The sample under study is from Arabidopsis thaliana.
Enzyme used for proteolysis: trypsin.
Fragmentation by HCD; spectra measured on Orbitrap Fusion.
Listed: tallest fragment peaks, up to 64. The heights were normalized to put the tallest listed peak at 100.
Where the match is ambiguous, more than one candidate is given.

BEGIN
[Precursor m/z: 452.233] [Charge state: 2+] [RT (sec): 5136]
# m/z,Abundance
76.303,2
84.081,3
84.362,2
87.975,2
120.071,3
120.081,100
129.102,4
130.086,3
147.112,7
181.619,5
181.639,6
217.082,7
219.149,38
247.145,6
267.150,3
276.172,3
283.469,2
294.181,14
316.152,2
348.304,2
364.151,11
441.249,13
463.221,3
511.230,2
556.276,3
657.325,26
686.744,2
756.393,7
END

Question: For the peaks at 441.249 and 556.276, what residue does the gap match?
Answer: Gap 115.027: aspartate (D), residue mass 115.027.

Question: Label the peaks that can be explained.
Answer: 147.112 (y_1 +K), 294.181 (y_2 +F), 441.249 (y_3 +F), 556.276 (y_4 +D), 657.325 (y_5 +T), 756.393 (y_6 +V), 247.145 (b_2 +FV), 463.221 (b_4 +TD), 129.102 (y_1-H2O), 130.086 (y_1-NH3), 276.172 (y_2-H2O), 219.149 (a_2), 217.082 (internal TD), 316.152 (internal VTD), 364.151 (internal TDF), 84.081 (Imm-K-NH3), 120.081 (Imm-F)

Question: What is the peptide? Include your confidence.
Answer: FVTDFFK - confident

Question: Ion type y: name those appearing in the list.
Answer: y1, y2, y3, y4, y5 and y6.

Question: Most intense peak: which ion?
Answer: Assignment for m/z 120.081: Imm-F, i.e. the immonium ion of phenylalanine.

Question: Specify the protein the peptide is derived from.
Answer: Gb|AAD26879.1 (Q9FG63), residues 202 to 208 (shared; other genes: 2).